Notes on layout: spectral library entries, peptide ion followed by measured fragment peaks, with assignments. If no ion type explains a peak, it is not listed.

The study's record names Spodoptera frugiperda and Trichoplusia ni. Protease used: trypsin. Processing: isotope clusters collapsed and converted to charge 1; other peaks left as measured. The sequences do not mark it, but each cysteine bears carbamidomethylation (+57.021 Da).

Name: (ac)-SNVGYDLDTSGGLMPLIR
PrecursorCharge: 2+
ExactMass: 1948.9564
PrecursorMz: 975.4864
Mz: [130.0501, 136.0757, 175.1191, 183.1491, 186.1237, 201.1233, 211.1441, 214.1188, 226.0822, 229.1184, 244.0928, 271.1762, 288.2029, 315.1662, 325.1510, 326.1349, 336.1188, 343.1618, 382.1712, 383.1556, 400.1829, 435.1871, 481.3123, 498.3400, 563.2453, 629.3814, 660.2615, 661.2488, 678.2740, 742.4641, 795.3992, 799.4854, 856.5082, 943.5401, 1044.5869, 1141.5955, 1159.6135, 1272.6984, 1369.7120, 1387.7249, 1550.7867, 1607.8094]
h: [4, 11, 41, 3, 16, 9, 8, 12, 72, 5, 32, 5, 9, 47, 4, 6, 10, 62, 5, 11, 59, 9, 15, 100, 6, 32, 3, 8, 5, 4, 6, 15, 34, 29, 48, 7, 48, 29, 5, 38, 11, 29]
assignment: ["b(1)", "Imm-Y", "y(1)", "internal-PL-CO", "internal-NV-CO", "internal-DL-CO", "internal-PL", "internal-NV", "b(2)-H2O", "internal-DL", "b(2)", "y(2)-NH3", "y(2)", "a(3)", "b(3)-H2O", "b(3)-NH3", "internal-GYD", "b(3)", "b(4)-H2O", "b(4)-NH3", "b(4)", "internal-VGYD", "y(4)-NH3", "y(4)", "b(5)", "y(5)", "b(6)-H2O", "b(6)-NH3", "b(6)", "y(6)", "y(15)-H2O++", "y(7)", "y(8)", "y(9)", "y(10)", "y(11)-H2O", "y(11)", "y(12)", "y(13)-H2O", "y(13)", "y(14)", "y(15)"]
P(correct): 99%